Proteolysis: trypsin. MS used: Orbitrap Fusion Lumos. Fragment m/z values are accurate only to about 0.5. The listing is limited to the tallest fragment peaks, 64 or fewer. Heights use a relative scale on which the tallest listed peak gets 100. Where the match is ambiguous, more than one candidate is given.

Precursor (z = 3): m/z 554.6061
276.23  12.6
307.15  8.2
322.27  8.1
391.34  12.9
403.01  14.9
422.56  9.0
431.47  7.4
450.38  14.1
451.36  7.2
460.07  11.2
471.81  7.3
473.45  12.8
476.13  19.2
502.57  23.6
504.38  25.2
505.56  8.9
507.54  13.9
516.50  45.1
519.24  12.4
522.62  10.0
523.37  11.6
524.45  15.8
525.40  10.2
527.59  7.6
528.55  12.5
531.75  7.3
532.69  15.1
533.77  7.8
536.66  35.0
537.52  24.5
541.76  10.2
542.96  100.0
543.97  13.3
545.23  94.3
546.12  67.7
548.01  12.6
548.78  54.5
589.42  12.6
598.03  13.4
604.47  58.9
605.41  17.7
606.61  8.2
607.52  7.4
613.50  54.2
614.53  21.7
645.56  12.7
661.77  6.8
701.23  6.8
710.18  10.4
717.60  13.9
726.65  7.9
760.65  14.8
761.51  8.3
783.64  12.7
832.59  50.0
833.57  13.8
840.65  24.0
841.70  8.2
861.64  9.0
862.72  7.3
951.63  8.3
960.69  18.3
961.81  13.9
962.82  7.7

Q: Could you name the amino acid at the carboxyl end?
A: R (arginine).

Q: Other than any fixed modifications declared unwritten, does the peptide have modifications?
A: No, there is none to report.

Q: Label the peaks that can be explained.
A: y2+ +FR = 322.27, y3+ +Q = 450.38, y4+ +Y = 613.50, y5+ +L = 726.65, y6+ +G = 783.64, y7+ +G = 840.65, y10++ +GSA = 528.55, y12++ +PH = 645.56, b5-H2O+ = 589.42, b8-H2O++ = 403.01, b9-H2O++ = 431.47, b11-H2O++ = 516.50, prec-H2O+++ = 548.78, y4+ iso1 = 614.53, y7+ iso1 = 841.70

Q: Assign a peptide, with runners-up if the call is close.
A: EDKPHGSAGGLYQFR
Conf.: confident
Other possibilities: nothing close